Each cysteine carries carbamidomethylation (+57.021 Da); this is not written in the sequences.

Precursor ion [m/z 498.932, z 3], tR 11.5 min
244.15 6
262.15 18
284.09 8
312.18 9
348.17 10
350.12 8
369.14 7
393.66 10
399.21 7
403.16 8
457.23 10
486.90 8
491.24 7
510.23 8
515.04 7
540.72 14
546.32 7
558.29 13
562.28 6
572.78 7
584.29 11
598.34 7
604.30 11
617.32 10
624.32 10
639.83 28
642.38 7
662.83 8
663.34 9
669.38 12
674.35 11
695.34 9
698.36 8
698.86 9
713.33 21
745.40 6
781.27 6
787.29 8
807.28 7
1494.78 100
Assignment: VAGRVDALEGQHSR (99%)
Elemental formula: C61H103N23O21 | Theoretical neutral mass: 1493.7699 Da | Backbone bonds with an ion: 8 of 13 | Protein: Uncharacterized protein (CHLRE_18g749797v5, A0A2K3CNK3) | Precursor neutral mass: 1493.774 Da | Order not fixed by the main ion series: G3-D6, G10-Q11, S13-R14
Labelled peaks:
244.15 6 unassigned
262.15 18 y2
284.09 8 unassigned
312.18 9 unassigned
348.17 10 y6-H2O++
350.12 8 unassigned
369.14 7 unassigned
393.66 10 unassigned
399.21 7 y3
403.16 8 unassigned
457.23 10 unassigned
486.90 8 unassigned
491.24 7 unassigned
510.23 8 y4-NH3
515.04 7 unassigned
540.72 14 unassigned
546.32 7 unassigned
558.29 13 unassigned
562.28 6 unassigned
572.78 7 unassigned
584.29 11 y5
598.34 7 b6
604.30 11 unassigned
617.32 10 b12++
624.32 10 unassigned
639.83 28 unassigned
642.38 7 unassigned
662.83 8 y12++
663.34 9 y12++ 13C
669.38 12 b7
674.35 11 unassigned
695.34 9 unassigned
698.36 8 y13++
698.86 9 y13++ 13C
713.33 21 y6
745.40 6 unassigned
781.27 6 unassigned
787.29 8 unassigned
807.28 7 unassigned
1494.78 100 parent

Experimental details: The sample material stems from Chlamydomonas reinhardtii. Purified mitochondria lysed in DDM/Triton buffer; FLAG or Protein G (anti-TYKY) immunoprecipitation; eluates reduced, alkylated, trypsin digested; nanoElute 2 on Aurora C18 column, 70 min gradient, TIMS-TOF Pro 2, DDA. Digest: trypsin. Mass spectrometer: Q Exactive.